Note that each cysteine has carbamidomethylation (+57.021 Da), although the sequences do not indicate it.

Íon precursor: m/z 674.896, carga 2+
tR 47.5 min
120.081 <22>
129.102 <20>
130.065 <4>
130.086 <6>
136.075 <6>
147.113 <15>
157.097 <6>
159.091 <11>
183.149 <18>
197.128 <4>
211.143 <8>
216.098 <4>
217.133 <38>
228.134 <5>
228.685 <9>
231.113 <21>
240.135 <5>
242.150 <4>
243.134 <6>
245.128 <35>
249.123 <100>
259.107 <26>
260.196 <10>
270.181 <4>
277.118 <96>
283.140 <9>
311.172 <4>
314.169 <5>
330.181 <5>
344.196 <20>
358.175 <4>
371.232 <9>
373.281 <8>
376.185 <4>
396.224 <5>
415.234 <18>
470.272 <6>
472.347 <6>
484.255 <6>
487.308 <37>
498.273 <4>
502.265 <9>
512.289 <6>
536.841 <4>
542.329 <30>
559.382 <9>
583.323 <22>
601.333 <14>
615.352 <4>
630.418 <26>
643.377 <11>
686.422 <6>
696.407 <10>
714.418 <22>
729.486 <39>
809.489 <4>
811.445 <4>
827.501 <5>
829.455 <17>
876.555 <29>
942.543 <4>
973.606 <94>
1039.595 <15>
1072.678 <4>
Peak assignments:
- 147.11: y1 +K
- 260.20: y2 +I
- 373.28: y3 +L
- 472.35: y4 +V
- 559.38: y5 +S
- 630.42: y6 +A
- 729.49: y7 +V
- 876.56: y8 +F
- 973.61: y9 +P
- 487.31: y9++
- 1072.68: y10 +V
- 536.84: y10++
- 277.12: b2 +EF
- 376.19: b3 +V
- 129.10: y1-H2O
- 130.09: y1-NH3
- 259.11: b2-H2O
- 358.18: b3-H2O
- 249.12: a2
- 197.13: int. VP
- 217.13: int. PF-CO
- 245.13: int. PF
- 344.20: int. FVP
- 415.23: int. PFVA
- 502.27: int. PFVAS
- 601.33: int. PFVASV
- 120.08: imm(F)
Peptide matches:
1. EFVPFVASVLIK [99%]
Cleavages seen: 10 of 11 | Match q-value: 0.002 | Observed mass: 1347.777 Da | Residues whose order the peaks leave open: E1-F2

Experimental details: The proteins underwent trypsin digestion. Fragmentation by HCD; spectra measured on Q Exactive HF.